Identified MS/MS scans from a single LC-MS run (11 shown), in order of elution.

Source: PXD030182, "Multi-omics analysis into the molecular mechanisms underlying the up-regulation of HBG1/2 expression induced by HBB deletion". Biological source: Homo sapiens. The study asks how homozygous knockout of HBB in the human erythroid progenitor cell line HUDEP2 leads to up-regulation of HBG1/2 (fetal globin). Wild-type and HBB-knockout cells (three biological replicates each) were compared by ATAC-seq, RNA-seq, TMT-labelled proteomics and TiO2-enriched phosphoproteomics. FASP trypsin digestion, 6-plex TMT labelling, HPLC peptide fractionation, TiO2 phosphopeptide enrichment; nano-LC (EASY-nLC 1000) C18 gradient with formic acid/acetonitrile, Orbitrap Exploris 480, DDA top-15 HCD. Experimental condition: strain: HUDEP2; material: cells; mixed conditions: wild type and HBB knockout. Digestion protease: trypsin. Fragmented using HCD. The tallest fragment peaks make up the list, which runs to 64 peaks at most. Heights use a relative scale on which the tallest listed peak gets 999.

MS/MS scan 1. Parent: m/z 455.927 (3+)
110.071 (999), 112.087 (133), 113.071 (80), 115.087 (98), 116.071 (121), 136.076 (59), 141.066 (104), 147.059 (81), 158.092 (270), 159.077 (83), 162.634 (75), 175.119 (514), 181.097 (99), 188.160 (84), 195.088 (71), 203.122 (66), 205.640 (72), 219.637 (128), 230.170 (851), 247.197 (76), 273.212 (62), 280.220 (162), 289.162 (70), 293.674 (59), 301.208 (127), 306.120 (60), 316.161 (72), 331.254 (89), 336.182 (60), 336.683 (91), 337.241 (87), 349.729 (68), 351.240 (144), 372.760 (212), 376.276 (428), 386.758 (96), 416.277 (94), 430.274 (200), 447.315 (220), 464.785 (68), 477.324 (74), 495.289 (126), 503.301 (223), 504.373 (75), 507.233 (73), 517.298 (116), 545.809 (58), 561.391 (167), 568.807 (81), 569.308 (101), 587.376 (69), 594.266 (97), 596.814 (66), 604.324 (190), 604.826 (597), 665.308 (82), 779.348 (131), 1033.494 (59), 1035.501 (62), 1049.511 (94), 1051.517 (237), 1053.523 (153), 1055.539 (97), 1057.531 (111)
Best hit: [+229.1629]-K[+229.1629]NASC[+71.0371]GTR
Posterior probability: 90%
Other candidates: none in contention
What each peak is:
whole tag 230.170
y1 175.119
y1-NH3 158.092
b4++ 430.274
b2++ 351.240
imm. R-NH3 112.087
y7 779.348
b5++ 517.298
y5 594.266
b3++ 386.758
y6 665.308
y4 507.233
y3-NH3 316.161
b6++ 545.809

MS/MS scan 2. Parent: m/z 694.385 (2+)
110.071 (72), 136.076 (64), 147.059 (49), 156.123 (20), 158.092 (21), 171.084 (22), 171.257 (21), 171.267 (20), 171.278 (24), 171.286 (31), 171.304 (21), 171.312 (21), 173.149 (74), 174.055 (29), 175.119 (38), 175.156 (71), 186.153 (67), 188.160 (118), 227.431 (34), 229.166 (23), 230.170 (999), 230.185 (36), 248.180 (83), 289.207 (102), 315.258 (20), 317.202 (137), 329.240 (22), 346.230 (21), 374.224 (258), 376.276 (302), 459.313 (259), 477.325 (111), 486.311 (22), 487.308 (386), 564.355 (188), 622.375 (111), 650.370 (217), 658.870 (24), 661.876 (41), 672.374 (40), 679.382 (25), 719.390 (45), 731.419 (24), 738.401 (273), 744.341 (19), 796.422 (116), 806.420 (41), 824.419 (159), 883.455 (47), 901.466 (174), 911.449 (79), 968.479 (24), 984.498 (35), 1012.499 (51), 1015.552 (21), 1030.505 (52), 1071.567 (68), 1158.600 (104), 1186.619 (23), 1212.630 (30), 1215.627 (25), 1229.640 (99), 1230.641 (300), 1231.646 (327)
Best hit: [+229.1629]-SGLYC[+71.0371]STK[+229.1629]
Posterior probability: 90%
Other candidates: none in contention
What each peak is:
whole tag 230.170
b3 487.308
y1 376.276
y4 738.401
a3 459.313
b2 374.224
b4 650.370
y3 564.355
y5 901.466
b5 824.419
b1 317.202
a5 796.422
a4 622.375
y2 477.325
a1 289.207
b6 911.449
y7 1071.567
imm. Y 136.076
b7 1012.499
y5-H2O 883.455
a7 984.498
a2 346.230

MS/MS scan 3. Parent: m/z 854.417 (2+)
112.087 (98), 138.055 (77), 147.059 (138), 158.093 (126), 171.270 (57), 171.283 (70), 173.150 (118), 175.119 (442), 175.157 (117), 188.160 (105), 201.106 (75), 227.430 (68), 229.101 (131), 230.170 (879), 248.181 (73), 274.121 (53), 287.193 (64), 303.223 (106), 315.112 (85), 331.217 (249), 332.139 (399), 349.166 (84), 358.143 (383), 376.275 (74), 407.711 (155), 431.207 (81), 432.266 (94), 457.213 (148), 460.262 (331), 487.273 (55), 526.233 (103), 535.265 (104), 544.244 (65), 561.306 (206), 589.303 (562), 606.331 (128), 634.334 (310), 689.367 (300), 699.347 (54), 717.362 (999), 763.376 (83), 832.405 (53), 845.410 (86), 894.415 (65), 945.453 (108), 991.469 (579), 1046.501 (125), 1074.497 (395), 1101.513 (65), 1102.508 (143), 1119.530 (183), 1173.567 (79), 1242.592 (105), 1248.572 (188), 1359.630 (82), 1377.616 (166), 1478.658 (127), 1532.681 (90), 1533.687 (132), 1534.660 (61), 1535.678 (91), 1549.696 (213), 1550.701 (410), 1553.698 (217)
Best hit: [+229.1629]-TEEQPMEVSVC[+71.0371]R
Posterior probability: 90%
Other candidates: none in contention
What each peak is:
b4 717.362
whole tag 230.170
y8 991.469
b3 589.303
y1 175.119
y2-NH3 332.139
b7 1074.497
internal-PME 358.143
b2 460.262
y5 634.334
a4 689.367
b1 331.217
a3 561.306
y10 1248.572
y9 1119.530
y11 1377.616
internal-PMEV 457.213
y9-NH3 1102.508
internal-PM 229.101
y1-NH3 158.093
a7 1046.501
b6 945.453
a1 303.223
b9-H2O 1242.592
y4 535.265
imm. R-NH3 112.087
a2 432.266
precursor-H2O++ 845.410
y2 349.166
y6 763.376
y3-NH3 431.207
b8 1173.567
internal-PM-CO 201.106
internal-PMEVS 544.244
y7 894.415
y9-H2O 1101.513
b4-H2O 699.347
internal-VC[+71.0371] 274.121

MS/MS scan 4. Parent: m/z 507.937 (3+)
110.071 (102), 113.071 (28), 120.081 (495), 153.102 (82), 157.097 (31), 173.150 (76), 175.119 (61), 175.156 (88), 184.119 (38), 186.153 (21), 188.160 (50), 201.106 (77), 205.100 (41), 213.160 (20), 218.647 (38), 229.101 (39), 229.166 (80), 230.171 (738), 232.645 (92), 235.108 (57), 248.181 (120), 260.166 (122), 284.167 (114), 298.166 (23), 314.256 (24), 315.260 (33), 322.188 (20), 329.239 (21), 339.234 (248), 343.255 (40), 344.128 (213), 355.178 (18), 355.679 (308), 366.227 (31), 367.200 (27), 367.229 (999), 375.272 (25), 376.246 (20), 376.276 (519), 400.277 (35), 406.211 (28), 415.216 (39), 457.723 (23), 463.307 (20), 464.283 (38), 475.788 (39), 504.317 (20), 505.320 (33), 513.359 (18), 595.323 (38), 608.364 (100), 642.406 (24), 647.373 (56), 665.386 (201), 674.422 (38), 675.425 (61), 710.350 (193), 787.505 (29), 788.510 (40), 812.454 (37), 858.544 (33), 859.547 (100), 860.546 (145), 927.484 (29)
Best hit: (+229.16)-HPMDFGTMK(+229.16)
Posterior probability: 99%
Other candidates: none in contention
Elemental formula: C62[13C]8H110N14[15N]2O17S2; Residues whose order the peaks leave open: T7-M8
What each peak is:
b1 367.229
whole tag 230.171
y1 376.276
imm. F 120.081
b4++ 355.679
a1 339.234
internal-PMD 344.128
y4 665.386
b4 710.350
imm. H 110.071
y3 608.364
b2++ 232.645
internal-PM-CO 201.106
y4-H2O 647.373
internal-PM 229.101
b2 464.283
b3 595.323
b1++ 184.119
y5 812.454
y6 927.484
b3++ 298.166
b6++ 457.723

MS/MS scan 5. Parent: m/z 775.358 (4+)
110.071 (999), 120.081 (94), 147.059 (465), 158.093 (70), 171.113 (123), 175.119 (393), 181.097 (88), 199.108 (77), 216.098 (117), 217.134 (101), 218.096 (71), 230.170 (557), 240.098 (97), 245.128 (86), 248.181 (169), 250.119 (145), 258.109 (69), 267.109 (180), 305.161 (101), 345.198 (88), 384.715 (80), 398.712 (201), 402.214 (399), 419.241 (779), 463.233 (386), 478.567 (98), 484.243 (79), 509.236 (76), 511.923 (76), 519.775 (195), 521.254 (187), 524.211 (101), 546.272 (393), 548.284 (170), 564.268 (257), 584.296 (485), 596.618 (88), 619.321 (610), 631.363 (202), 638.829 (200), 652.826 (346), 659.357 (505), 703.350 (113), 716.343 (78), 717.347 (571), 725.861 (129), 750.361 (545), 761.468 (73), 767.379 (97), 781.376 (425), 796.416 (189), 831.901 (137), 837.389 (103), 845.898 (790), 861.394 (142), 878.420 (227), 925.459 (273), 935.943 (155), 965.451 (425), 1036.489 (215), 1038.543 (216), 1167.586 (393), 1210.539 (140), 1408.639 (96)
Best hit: [+229.1629]-DSNIHELEHEQEPTC[+71.0371]ASQMAEPFR
Posterior probability: 90%
Other candidates: none in contention
What each peak is:
imm. H 110.071
b12++ 845.898
y3 419.241
y5 619.321
b10++ 717.347
whole tag 230.170
y6 750.361
b4 659.357
b8++ 584.296
b11++ 781.376
y8 965.451
y3-NH3 402.214
y1 175.119
b8 1167.586
b3 546.272
b6++ 463.233
b9++ 652.826
b6 925.459
b12+++ 564.268
y7 878.420
b7 1038.543
y9 1036.489
a4 631.363
b5++ 398.712
b7++ 519.775
b5 796.416
b11+++ 521.254
internal-HE 267.109
y4 548.284
b14-H2O++ 935.943
y7-NH3 861.394
y10 1210.539
internal-PT-CO 171.113
internal-SQ 216.098
b12-NH3++ 837.389
internal-PF-CO 217.134
y2-NH3 305.161
internal-EHEQ 524.211
b10+++ 478.567
internal-EQ-H2O 240.098
y12 1408.639
imm. F 120.081
b13+++ 596.618
b1 345.198
internal-PT-H2O 181.097
internal-PF 245.128
internal-PT 199.108
internal-HELE 509.236
y1-NH3 158.093
internal-EQ 258.109

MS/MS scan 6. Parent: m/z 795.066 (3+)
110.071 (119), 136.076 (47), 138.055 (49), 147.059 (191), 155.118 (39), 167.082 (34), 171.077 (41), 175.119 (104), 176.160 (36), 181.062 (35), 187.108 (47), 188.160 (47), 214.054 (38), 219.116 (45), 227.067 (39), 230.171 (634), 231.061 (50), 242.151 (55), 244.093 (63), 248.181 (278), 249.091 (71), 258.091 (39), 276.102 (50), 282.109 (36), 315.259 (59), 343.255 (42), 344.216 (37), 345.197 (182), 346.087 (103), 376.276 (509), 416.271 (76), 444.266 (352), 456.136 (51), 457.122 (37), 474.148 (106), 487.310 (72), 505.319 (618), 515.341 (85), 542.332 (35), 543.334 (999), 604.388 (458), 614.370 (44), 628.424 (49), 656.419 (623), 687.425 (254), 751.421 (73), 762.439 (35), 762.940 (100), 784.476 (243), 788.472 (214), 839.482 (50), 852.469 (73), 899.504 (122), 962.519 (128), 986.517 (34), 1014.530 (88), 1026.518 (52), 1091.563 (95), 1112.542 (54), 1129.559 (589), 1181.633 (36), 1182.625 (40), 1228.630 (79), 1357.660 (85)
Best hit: [+229.1629]-DVVIQDDDVEC[+71.0371]TM[+15.9949]VEK[+229.1629]
Posterior probability: 90%
Other candidates: none in contention
What each peak is:
b3 543.334
whole tag 230.171
b4 656.419
y2 505.319
b8 1129.559
y1 376.276
y3 604.388
b2 444.266
y4-CH4SO 687.425
b5 784.476
y5-CH4SO 788.472
b1 345.197
y6-CH4SO 962.519
b6 899.504
internal-QDDD 474.148
internal-DDD 346.087
y7-CH4SO 1091.563
b7 1014.530
a3 515.341
b10 1357.660
b9 1228.630
a2 416.271
y4 751.421
y5 852.469
y2-H2O 487.310
internal-TM[+15.9949] 249.091
internal-QD 244.093
internal-IQ 242.151
b8-NH3 1112.542
y6 1026.518
internal-DD 231.061
internal-C[+71.0371]T 276.102
a4 628.424
internal-C[+71.0371]T-H2O 258.091

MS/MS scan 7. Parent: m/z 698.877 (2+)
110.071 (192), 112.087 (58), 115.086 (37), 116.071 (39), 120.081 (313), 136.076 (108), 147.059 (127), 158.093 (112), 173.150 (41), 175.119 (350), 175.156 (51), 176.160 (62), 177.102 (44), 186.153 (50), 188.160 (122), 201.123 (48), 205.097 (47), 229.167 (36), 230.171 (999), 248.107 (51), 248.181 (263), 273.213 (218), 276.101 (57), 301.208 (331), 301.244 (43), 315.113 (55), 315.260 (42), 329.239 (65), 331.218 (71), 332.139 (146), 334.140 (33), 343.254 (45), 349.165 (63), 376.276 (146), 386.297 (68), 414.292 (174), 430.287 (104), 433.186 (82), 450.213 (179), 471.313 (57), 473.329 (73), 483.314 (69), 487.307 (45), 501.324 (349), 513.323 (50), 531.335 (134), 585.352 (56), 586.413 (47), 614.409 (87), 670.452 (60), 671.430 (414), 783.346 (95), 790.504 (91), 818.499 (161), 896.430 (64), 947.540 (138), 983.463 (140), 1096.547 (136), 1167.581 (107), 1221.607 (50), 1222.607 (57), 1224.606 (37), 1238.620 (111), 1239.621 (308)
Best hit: [+229.1629]-ALSIGFETC[+71.0371]R
Posterior probability: 90%
Other candidates: none in contention
What each peak is:
whole tag 230.171
b5 671.430
y1 175.119
b3 501.324
b1 301.208
imm. F 120.081
a1 273.213
y3 450.213
b2 414.292
b6 818.499
y2-NH3 332.139
y8 983.463
b7 947.540
y9 1096.547
y1-NH3 158.093
y6 783.346
a6 790.504
b4 614.409
y3-NH3 433.186
a3 473.329
b3-H2O 483.314
a2 386.297
y7 896.430
y2 349.165
imm. R-NH3 112.087
internal-TC[+71.0371] 276.101
internal-TC[+71.0371]-CO 248.107
internal-LS 201.123
a4 586.413
internal-GF 205.097
internal-GF-CO 177.102
internal-GFE 334.140

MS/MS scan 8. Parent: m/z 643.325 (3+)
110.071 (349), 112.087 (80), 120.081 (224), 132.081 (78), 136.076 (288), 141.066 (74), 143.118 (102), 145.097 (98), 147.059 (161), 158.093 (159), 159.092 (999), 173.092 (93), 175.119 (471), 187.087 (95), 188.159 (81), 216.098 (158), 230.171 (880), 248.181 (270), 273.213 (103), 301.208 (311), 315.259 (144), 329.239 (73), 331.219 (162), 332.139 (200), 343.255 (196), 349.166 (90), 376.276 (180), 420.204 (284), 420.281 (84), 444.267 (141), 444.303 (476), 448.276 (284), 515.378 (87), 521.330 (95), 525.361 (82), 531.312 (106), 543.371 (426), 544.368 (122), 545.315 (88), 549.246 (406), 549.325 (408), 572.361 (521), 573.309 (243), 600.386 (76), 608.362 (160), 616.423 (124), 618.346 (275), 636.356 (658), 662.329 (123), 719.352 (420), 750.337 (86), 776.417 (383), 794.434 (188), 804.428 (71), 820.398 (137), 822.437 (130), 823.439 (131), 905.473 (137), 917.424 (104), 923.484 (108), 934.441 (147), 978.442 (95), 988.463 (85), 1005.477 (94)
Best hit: [+229.1629]-AFTSWTANTGIEAC[+71.0371]R
Posterior probability: 90%
Other candidates: none in contention
What each peak is:
imm. W 159.092
whole tag 230.171
b4 636.356
y1 175.119
y6 719.352
b3 549.325
y4 549.246
b1 301.208
b2 448.276
y3 420.204
b4-H2O 618.346
imm. F 120.081
y2-NH3 332.139
a4 608.362
y1-NH3 158.093
internal-NT 216.098
y8 934.441
y7 820.398
b6-H2O 905.473
b5 M+1 823.439
b5 822.437
y5 662.329
b6 923.484
b3-H2O 531.312
y8-NH3 917.424
a1 273.213
internal-TA-CO 145.097
a3 521.330
y9 1005.477
internal-TA 173.092
y2 349.166
a2 420.281
imm. R-NH3 112.087
b5-H2O 804.428

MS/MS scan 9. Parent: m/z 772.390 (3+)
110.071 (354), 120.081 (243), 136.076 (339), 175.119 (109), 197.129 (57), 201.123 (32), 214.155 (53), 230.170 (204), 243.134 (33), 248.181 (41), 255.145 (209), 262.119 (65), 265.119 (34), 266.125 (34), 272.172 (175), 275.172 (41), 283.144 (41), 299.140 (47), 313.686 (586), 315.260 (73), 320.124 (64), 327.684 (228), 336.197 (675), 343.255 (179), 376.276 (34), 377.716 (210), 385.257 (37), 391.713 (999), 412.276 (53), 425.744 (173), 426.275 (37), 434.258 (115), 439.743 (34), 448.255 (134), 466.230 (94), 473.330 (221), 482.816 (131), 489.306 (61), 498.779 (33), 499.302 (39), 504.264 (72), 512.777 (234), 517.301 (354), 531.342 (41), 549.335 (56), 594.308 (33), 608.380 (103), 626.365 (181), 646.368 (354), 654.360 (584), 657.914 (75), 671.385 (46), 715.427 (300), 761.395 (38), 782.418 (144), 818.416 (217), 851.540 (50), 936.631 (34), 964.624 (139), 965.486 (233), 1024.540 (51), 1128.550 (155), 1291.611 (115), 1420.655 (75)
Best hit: [+229.1629]-IC[+71.0371]HQIEYYFGDFNLPR
Posterior probability: 90%
Other candidates: none in contention
What each peak is:
b4++ 391.713
b3 654.360
y5 646.368
imm. H 110.071
b2 517.301
imm. Y 136.076
imm. F 120.081
b6++ 512.777
y8 965.486
b3++ 327.684
y7 818.416
y2-NH3 255.145
whole tag 230.170
a3 626.365
b1 343.255
y2 272.172
y9 1128.550
b4 782.418
b5++ 448.255
y10 1291.611
y1 175.119
y11 1420.655
a1 315.260
b6-NH3++ 504.264
internal-FN 262.119
internal-FGD 320.124
a2 489.306
b6 1024.540
y4 499.302
y6 761.395
y3 385.257
internal-HQ 266.125
b5-NH3++ 439.743
internal-IE 243.134
b7++ 594.308

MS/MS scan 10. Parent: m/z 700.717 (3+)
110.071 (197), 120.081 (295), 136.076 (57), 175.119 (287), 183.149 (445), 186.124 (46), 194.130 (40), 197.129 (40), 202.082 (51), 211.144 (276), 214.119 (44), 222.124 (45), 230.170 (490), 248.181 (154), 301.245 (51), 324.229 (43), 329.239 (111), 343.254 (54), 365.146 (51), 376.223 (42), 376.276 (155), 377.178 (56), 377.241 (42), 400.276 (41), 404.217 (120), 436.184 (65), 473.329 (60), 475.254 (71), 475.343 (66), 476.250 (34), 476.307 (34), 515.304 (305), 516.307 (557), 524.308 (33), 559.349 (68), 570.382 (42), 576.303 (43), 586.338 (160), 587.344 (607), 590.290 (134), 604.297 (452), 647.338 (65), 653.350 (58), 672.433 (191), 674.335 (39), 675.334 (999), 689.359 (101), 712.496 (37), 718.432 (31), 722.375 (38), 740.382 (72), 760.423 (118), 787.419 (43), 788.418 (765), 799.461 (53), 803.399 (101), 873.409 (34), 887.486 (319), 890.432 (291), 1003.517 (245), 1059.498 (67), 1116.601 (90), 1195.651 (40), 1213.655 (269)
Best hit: [+229.1629]-C[+71.0371]AEALVPLLSNVNVSDR
Posterior probability: 90%
Other candidates: none in contention
What each peak is:
b4 675.334
b5 788.418
whole tag 230.170
b3 604.297
internal-PL-CO 183.149
b6 887.486
y8 890.432
y1 175.119
internal-PL 211.144
y11 1213.655
y9 1003.517
y5 590.290
b1 404.217
a5 760.423
y6 689.359
y7 803.399
y10 1116.601
b2 475.254
a4 647.338
y3 377.178
internal-SN 202.082
internal-NV-CO 186.124
internal-NV 214.119
a3 576.303
internal-PLL 324.229
a1 376.223
internal-VP 197.129
y11-H2O 1195.651
y8-NH3 873.409
y4 476.250

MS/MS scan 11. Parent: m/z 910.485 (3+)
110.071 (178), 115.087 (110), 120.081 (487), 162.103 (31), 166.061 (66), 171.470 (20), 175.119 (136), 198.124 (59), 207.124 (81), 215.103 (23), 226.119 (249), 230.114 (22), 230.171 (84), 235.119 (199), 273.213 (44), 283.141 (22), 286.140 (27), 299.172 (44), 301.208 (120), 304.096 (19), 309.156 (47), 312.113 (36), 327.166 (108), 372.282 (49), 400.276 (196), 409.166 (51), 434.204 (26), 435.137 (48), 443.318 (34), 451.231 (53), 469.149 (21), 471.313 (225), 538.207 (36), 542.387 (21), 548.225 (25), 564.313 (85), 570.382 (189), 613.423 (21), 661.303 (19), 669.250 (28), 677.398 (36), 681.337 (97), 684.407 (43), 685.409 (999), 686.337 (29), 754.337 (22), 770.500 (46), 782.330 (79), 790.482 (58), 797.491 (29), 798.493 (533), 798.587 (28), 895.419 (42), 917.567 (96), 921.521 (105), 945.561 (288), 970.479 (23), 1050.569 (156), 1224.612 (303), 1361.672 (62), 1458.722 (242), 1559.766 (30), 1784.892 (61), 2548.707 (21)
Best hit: [+229.1629]-AVAVDLFPQTPHC[+71.0371]EMLILFER
Posterior probability: 90%
Other candidates: none in contention
What each peak is:
b5 685.409
b6 798.493
imm. F 120.081
y9 1224.612
b7 945.561
y3++ 226.119
y11 1458.722
b3 471.313
internal-PH 235.119
b2 400.276
b4 570.382
imm. H 110.071
y8 1050.569
y1 175.119
b1 301.208
internal-PQT 327.166
y7 921.521
y10++ 681.337
a7 917.567
y4 564.313
whole tag 230.171
internal-PH-CO 207.124
internal-PHC[+71.0371]EML 782.330
y10 1361.672
y14 1784.892
y6 790.482
y3 451.231
internal-PHC[+71.0371] 409.166
a2 372.282
internal-C[+71.0371]EM 435.137
internal-PQT-H2O 309.156
a6 770.500
a1 273.213
y5 677.398
internal-PHC[+71.0371]E 538.207
internal-HC[+71.0371] 312.113
a3 443.318
y12 1559.766
internal-PHC[+71.0371]EM 669.250
internal-AVD 286.140
y3-NH3 434.204
b15++ 970.479
internal-VD 215.103
internal-QT 230.114
a4 542.387
internal-C[+71.0371]E 304.096